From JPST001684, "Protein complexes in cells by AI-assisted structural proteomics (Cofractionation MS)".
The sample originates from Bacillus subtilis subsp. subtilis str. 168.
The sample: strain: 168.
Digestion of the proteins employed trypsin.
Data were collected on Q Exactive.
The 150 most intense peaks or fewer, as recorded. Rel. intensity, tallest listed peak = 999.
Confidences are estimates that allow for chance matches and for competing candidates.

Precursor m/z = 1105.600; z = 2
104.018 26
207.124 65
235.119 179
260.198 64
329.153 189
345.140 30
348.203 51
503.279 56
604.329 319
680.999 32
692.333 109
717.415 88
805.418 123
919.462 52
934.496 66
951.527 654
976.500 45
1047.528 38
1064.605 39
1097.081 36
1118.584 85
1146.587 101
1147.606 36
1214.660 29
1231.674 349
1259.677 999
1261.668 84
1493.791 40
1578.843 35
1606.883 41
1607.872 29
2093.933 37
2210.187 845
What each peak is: 260.20 y2 +LK | 503.28 y4 +NE | 604.33 y5 +T | 717.42 y6 +I | 951.53 y8 +PH | 1064.61 y9 +I | 329.15 b3 +RGD | 919.46 b9 | 1047.53 b10 +Q | 1146.59 b11 +V | 1259.68 b12 +I | 1493.79 b14 +PH | 1606.88 b15 +I | 934.50 y8-NH3 | 1231.67 a12 | 1097.08 parent-NH3++ | 2210.19 parent | 207.12 int PH-CO | 235.12 int PH | 345.14 int TNE | 348.20 int IPH | 692.33 int PHITNE
Proposed sequence: RGDYLGGTVQVIPHITNELK (90%)
Formula: C98H160N28O30; Monoisotopic mass: 2209.1855 Da; Matched intensity: 89%; Bond coverage: 9 of 19; Source protein: CTP synthase (pyrG, P13242); Taxon: Bacillus subtilis